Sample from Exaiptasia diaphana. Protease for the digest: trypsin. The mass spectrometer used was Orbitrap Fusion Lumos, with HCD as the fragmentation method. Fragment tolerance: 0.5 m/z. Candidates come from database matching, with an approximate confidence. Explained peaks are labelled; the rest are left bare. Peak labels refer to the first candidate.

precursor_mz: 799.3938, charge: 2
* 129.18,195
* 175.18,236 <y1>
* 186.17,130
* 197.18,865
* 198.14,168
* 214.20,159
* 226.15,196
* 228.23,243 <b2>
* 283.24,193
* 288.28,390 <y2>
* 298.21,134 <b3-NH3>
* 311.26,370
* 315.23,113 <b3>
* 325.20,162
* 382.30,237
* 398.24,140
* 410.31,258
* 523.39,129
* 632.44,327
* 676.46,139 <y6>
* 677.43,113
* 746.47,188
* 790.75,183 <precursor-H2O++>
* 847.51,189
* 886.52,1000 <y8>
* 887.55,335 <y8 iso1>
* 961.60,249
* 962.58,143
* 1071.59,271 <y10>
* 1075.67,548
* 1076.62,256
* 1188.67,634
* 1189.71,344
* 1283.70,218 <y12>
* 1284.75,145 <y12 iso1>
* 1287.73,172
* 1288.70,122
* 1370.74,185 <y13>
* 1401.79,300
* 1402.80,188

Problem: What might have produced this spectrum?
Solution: VQSPDGQPLSGEDIR, probability 99%

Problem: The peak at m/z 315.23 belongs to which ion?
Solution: Peak at m/z 315.23, assigned b3: the first 3 residues (VQS), charge 1+.

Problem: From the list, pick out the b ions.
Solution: b2 and b3.

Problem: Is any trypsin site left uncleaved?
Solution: Count: 0.